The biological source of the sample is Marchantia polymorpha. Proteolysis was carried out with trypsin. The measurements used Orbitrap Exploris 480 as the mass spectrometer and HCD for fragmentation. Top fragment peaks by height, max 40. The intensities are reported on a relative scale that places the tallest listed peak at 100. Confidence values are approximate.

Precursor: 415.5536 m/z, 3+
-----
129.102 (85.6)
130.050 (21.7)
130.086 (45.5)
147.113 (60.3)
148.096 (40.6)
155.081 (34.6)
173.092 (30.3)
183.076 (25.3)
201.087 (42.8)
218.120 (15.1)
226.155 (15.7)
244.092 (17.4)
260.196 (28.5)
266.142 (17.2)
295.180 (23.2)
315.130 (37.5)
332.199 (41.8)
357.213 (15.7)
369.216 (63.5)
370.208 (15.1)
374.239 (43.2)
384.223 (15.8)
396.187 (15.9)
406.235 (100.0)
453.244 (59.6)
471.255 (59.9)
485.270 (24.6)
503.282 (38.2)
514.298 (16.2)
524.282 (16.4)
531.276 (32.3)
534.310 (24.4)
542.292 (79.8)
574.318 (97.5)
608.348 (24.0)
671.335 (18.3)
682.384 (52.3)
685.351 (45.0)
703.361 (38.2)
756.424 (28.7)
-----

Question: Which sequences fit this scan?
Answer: {"KPGTSAEAENLK": "99%"}

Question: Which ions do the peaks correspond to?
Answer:
ion	m/z
y1-H2O	129.10
y1-NH3	130.09
y1	147.11
internal PG	155.08
internal AE-CO	173.09
internal AE-H2O	183.08
internal AE	201.09
b2	226.16
internal EN	244.09
y2	260.20
internal AEN	315.13
y3-NH3	357.21
y3	374.24
b4	384.22
b5-H2O	453.24
b5	471.26
y4-H2O	485.27
y4	503.28
a6	514.30
b6-H2O	524.28
b6	542.29
y5	574.32
b7	671.34
y6-H2O	685.35
y6	703.36

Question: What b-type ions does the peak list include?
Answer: b2, b4, b5, b6 and b7.